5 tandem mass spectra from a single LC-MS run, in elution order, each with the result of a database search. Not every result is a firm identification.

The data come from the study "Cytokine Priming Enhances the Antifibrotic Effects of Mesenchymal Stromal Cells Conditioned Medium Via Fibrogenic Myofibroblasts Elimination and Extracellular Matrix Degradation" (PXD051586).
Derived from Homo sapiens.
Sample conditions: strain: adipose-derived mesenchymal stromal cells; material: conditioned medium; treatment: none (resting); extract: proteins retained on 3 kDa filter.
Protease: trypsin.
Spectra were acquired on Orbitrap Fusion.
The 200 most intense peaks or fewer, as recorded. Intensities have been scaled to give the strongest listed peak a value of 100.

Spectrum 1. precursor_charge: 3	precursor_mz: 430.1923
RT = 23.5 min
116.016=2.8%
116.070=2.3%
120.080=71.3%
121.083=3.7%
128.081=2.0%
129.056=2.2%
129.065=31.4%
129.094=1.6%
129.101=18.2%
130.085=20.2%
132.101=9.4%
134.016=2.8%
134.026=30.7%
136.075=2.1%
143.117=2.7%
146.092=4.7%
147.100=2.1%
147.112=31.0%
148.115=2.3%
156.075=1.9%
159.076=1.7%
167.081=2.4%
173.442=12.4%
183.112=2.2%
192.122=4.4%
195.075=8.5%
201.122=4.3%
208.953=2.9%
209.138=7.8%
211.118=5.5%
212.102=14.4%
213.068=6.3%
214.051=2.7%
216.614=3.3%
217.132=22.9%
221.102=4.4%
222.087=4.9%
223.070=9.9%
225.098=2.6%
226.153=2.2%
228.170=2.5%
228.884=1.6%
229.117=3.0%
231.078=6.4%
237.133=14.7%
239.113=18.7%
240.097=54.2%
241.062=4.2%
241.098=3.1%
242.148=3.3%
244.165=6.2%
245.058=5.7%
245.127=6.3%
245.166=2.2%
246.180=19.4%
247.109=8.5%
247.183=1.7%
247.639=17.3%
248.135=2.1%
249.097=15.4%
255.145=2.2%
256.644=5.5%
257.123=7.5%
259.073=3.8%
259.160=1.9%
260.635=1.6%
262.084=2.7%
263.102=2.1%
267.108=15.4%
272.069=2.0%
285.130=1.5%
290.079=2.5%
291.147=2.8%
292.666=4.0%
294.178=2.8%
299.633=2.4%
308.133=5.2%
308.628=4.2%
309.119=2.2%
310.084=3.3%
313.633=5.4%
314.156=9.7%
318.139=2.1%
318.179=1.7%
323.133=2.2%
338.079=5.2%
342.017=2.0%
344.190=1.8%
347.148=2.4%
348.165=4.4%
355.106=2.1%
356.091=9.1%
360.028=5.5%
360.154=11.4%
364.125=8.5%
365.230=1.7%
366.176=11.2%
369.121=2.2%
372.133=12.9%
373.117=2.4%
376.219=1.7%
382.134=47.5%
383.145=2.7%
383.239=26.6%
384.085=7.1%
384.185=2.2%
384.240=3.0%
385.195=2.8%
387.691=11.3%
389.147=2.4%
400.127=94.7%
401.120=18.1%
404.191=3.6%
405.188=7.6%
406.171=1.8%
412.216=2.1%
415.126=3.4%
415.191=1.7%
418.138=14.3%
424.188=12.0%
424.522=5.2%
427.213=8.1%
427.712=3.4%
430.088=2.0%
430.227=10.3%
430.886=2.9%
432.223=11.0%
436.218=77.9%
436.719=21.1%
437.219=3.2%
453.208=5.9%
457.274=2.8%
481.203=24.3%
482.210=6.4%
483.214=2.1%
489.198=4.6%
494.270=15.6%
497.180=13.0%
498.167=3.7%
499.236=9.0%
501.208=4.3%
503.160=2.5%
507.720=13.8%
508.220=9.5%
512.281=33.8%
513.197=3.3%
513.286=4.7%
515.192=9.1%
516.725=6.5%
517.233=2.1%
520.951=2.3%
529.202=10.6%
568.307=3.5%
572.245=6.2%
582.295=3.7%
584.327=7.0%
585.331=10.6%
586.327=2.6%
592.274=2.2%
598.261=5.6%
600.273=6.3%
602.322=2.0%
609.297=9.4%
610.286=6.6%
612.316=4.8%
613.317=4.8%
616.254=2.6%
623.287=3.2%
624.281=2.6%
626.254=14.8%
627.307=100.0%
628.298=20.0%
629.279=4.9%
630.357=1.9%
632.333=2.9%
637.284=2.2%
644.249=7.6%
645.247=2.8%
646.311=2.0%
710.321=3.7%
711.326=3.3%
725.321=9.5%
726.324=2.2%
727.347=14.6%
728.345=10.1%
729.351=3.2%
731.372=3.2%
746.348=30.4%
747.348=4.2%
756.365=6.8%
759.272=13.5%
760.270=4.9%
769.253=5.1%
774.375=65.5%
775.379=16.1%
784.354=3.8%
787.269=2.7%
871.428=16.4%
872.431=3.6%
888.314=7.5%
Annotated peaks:
* 120.080 = imm F
* 121.083 = imm F M+1
* 129.101 = y1-H2O
* 130.085 = y1-NH3
* 147.112 = y1
* 148.115 = y1 M+1
* 192.122 = y3^2
* 209.138 = internal HV-CO
* 217.132 = internal PF-CO
* 228.170 = y2-H2O
* 231.078 = internal C[Carboxymethyl]P-CO
* 237.133 = internal HV
* 239.113 = b2-H2O
* 240.097 = b2-NH3
* 241.098 = b2-NH3 M+1
* 245.127 = internal PF
* 246.180 = y2
* 247.183 = y2 M+1
* 247.639 = y4-H2O^2
* 249.097 = internal EH-H2O
* 256.644 = y4^2
* 257.123 = b2
* 259.073 = internal C[Carboxymethyl]P
* 262.084 = internal QC[Carboxymethyl]-CO
* 263.102 = internal FD
* 267.108 = internal EH
* 290.079 = internal QC[Carboxymethyl]
* 291.147 = y7^3
* 314.156 = y5^2
* 348.165 = internal EHV-H2O
* 360.154 = internal PFD
* 364.125 = internal DEH-H2O
* 365.230 = y3-H2O
* 366.176 = internal EHV
* 382.134 = internal DEH
* 383.239 = y3
* 384.240 = y3 M+1
* 387.691 = y6^2
* 400.127 = b3-H2O
* 418.138 = b3
* 424.188 = parent-H2O^3
* 424.522 = parent-H2O^3 M+1
* 427.213 = y7-H2O^2
* 427.712 = y7-H2O^2 M+1
* 436.218 = y7^2
* 436.719 = y7^2 M+1
* 437.219 = y7^2 M+2
* 481.203 = internal DEHV
* 482.210 = internal DEHV M+1
* 483.214 = internal DEHV M+2
* 489.198 = internal PFDE
* 494.270 = y4-H2O
* 497.180 = b4-H2O
* 498.167 = b4-NH3
* 507.720 = y8-H2O^2
* 508.220 = y8-H2O^2 M+1
* 512.281 = y4
* 513.286 = y4 M+1
* 515.192 = b4
* 516.725 = y8^2
* 529.202 = internal FDEH
* 572.245 = y9-NH3^2
* 609.297 = y5-H2O
* 610.286 = y5-NH3
* 626.254 = internal PFDEH
* 627.307 = y5
* 644.249 = b5-H2O
* 645.247 = b5-H2O M+1
* 725.321 = internal PFDEHV
* 726.324 = internal PFDEHV M+1
* 756.365 = y6-H2O
* 759.272 = b6-H2O
* 760.270 = b6-H2O M+1
* 774.375 = y6
* 775.379 = y6 M+1
* 871.428 = y7
* 872.431 = y7 M+1
* 888.314 = b7-H2O
Possible identities:
- QQC[Carboxymethyl]PFDEHVK, probability 0.99

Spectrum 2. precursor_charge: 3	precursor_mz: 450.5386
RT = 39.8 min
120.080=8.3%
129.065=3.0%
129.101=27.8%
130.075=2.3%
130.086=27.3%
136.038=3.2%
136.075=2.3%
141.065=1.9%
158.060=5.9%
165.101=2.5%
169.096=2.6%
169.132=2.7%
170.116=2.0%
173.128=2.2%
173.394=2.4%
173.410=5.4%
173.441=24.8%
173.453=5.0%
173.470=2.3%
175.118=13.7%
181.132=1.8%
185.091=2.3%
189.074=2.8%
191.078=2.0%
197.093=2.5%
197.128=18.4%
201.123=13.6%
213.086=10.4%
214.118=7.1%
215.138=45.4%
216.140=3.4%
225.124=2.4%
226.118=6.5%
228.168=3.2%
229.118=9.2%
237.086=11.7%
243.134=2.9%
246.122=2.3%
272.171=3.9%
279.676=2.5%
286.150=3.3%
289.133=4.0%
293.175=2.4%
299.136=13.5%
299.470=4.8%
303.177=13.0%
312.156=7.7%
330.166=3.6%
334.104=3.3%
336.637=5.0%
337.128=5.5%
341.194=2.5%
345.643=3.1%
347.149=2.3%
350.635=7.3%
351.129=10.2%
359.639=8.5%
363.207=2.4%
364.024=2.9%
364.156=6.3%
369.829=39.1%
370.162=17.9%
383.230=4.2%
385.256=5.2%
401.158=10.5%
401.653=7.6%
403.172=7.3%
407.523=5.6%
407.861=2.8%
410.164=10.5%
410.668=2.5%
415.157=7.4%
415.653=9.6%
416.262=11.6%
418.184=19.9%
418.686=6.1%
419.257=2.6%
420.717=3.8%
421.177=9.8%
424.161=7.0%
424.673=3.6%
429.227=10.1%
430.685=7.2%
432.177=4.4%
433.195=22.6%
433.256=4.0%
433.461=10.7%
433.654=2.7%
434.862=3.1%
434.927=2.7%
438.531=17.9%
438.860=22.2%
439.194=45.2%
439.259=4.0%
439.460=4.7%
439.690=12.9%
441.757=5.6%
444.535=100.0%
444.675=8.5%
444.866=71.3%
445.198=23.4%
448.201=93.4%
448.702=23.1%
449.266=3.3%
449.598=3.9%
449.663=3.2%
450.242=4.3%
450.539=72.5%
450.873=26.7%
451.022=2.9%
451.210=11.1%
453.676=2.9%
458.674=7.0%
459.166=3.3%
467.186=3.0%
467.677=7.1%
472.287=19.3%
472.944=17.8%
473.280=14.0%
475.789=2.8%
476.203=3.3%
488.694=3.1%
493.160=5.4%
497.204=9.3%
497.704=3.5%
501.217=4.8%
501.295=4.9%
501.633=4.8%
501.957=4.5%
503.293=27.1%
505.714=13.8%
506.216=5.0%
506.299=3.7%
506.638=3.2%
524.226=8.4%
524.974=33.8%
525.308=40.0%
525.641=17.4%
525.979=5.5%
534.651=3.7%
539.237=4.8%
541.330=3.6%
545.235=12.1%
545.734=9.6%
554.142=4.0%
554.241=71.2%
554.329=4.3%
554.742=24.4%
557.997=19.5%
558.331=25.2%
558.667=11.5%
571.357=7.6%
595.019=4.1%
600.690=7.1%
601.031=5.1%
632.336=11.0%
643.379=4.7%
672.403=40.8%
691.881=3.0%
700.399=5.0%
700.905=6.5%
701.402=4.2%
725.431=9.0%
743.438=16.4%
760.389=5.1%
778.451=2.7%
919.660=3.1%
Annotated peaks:
* 175.118 = y1
* 215.138 = a2
* 216.140 = a2 M+1
* 225.124 = b2-H2O
* 243.134 = b2
* 286.150 = y2-NH3
* 303.177 = y2
* 312.156 = internal ESI-H2O
* 330.166 = internal ESI
* 369.829 = y9^3
* 370.162 = y9^3 M+1
* 407.523 = y10^3
* 407.861 = y10^3 M+1
* 416.262 = y3
* 420.717 = y7-NH3^2
* 429.227 = y7^2
* 444.535 = parent-H2O^3
* 444.866 = parent-H2O^3 M+1
* 445.198 = parent-H2O^3 M+2
* 450.539 = parent^3
* 450.873 = parent^3 M+1
* 451.210 = parent^3 M+2
* 493.160 = b4
* 497.204 = y8-NH3^2
* 497.704 = y8-NH3^2 M+1
* 503.293 = y4
* 505.714 = y8^2
* 506.216 = y8^2 M+1
* 545.235 = y9-H2O^2
* 545.734 = y9-H2O^2 M+1
* 554.241 = y9^2
* 554.742 = y9^2 M+1
* 632.336 = y5
* 760.389 = y6
Possible identities:
- ELPDPQESIQR with a calcium ion in place of two protons (+37.947 Da); the site is not settled, probability 0.90

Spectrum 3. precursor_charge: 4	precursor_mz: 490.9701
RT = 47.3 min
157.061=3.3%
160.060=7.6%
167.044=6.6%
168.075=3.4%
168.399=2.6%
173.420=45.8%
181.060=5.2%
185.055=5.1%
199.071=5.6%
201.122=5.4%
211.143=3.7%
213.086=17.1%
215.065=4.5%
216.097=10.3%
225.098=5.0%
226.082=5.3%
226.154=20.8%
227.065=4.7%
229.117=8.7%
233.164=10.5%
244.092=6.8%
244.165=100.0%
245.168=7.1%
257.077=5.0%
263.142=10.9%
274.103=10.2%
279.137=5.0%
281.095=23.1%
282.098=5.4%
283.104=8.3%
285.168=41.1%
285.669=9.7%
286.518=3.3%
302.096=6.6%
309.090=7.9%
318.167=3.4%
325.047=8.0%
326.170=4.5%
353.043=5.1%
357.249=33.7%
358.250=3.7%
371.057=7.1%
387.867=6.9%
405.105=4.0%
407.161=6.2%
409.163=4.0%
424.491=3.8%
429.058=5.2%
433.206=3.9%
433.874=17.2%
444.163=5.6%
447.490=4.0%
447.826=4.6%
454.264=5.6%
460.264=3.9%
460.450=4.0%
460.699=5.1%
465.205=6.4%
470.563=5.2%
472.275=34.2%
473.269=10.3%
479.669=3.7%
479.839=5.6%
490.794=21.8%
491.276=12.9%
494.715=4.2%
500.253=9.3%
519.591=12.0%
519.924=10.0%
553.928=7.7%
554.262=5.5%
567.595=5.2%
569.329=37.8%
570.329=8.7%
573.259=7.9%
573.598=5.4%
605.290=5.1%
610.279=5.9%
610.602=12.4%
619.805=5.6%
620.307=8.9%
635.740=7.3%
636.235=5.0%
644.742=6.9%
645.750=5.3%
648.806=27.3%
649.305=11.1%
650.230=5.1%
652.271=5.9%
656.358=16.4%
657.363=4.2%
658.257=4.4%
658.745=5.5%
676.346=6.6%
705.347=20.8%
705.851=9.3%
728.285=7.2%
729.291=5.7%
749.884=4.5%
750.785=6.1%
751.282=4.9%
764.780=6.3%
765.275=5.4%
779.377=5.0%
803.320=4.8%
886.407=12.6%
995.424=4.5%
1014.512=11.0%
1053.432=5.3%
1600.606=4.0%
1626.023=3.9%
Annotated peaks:
* 201.122 = internal LS
* 211.143 = internal LP
* 213.086 = internal PD
* 216.097 = a2
* 225.098 = internal SH
* 226.082 = b2-H2O
* 226.154 = y2-H2O
* 227.065 = b2-NH3
* 229.117 = internal DL
* 244.092 = b2
* 244.165 = y2
* 245.168 = y2 M+1
* 281.095 = internal C[Carboxymethyl]F-CO
* 282.098 = internal C[Carboxymethyl]F-CO M+1
* 285.168 = y5^2
* 285.669 = y5^2 M+1
* 309.090 = internal C[Carboxymethyl]F
* 326.170 = internal PDL
* 357.249 = y3
* 358.250 = y3 M+1
* 405.105 = b3
* 454.264 = y4-H2O
* 470.563 = y12^3
* 472.275 = y4
* 519.591 = y13^3
* 519.924 = y13^3 M+1
* 569.329 = y5
* 570.329 = y5 M+1
* 573.259 = y14^3
* 573.598 = y14^3 M+1
* 605.290 = y10^2
* 644.742 = b10-NH3^2
* 648.806 = y11^2
* 649.305 = y11^2 M+1
* 656.358 = y6
* 657.363 = y6 M+1
* 705.347 = y12^2
* 705.851 = y12^2 M+1
* 886.407 = y8
Possible identities:
- NEC[Carboxymethyl]FLSHK[Carboxymethyl]DDSPDLPK, probability 0.65
- other, probability 0.35

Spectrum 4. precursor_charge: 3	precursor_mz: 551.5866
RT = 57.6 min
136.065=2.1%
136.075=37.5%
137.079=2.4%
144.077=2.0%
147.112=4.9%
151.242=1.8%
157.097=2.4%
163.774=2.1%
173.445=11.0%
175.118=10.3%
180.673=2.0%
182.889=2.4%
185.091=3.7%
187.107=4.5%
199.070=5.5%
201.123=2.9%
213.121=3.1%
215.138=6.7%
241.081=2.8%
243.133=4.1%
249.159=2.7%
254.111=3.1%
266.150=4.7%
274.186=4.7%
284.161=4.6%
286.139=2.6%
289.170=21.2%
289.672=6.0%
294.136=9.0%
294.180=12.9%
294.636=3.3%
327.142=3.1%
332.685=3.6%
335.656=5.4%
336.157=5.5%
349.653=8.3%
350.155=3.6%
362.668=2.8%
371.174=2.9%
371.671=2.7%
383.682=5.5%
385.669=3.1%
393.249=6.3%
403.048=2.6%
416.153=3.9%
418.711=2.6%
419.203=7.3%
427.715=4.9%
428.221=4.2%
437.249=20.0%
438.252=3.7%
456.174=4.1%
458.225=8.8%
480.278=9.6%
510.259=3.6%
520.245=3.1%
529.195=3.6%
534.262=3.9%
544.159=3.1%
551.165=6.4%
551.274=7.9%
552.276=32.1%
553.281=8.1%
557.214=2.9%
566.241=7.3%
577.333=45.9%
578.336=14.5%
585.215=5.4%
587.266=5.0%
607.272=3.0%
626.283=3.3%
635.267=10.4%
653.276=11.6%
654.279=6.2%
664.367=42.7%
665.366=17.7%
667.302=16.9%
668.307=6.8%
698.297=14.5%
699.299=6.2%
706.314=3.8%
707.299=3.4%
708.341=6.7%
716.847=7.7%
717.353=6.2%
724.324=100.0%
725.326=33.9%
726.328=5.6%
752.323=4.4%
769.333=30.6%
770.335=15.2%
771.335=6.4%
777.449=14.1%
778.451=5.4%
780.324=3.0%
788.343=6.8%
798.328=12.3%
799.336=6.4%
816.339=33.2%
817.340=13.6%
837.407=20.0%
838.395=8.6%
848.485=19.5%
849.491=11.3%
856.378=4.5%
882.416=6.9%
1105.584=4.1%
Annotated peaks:
* 136.065 = b2-NH3^2
* 136.075 = imm Y
* 137.079 = imm Y M+1
* 175.118 = y1
* 274.186 = y2
* 286.139 = internal LGD
* 327.142 = b5^2
* 362.668 = y6^2
* 419.203 = y7^2
* 437.249 = y3
* 438.252 = y3 M+1
* 529.195 = internal YDSY
* 534.262 = y4-H2O
* 566.241 = b4
* 635.267 = b5-H2O
* 653.276 = b5
* 654.279 = b5 M+1
* 667.302 = y5
* 668.307 = y5 M+1
* 706.314 = y6-H2O
* 707.299 = y6-NH3
* 724.324 = y6
* 725.326 = y6 M+1
* 726.328 = y6 M+2
* 788.343 = a6
* 798.328 = b6-H2O
* 799.336 = b6-H2O M+1
* 816.339 = b6
* 817.340 = b6 M+1
* 837.407 = y7
Possible identities:
- K[Carboxymethyl]TYDSYLGDDYVR, probability 0.75
- other, probability 0.25

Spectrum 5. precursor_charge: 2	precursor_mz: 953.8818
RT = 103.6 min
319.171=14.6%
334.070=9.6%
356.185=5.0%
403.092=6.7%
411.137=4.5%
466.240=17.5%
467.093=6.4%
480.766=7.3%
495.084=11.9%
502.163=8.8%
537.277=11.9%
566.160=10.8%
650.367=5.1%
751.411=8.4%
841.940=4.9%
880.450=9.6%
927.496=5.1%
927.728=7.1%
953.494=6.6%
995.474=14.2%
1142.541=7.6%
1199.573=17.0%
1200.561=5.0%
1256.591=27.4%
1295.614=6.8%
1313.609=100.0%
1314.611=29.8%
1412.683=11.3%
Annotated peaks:
* 319.171 = y3
* 334.070 = b3
* 466.240 = y4
* 467.093 = a4
* 495.084 = b4
* 537.277 = y5
* 650.367 = y6
* 751.411 = y7
* 880.450 = y8
* 995.474 = y9
* 1142.541 = y10
* 1199.573 = y11
* 1256.591 = y12
* 1295.614 = y13-H2O
* 1313.609 = y13
* 1314.611 = y13 M+1
* 1412.683 = y14
Possible identities:
- N[Deamidated]GC[Carboxymethyl]C[Carboxymethyl]VGGGFDETLAFSGR, probability 0.90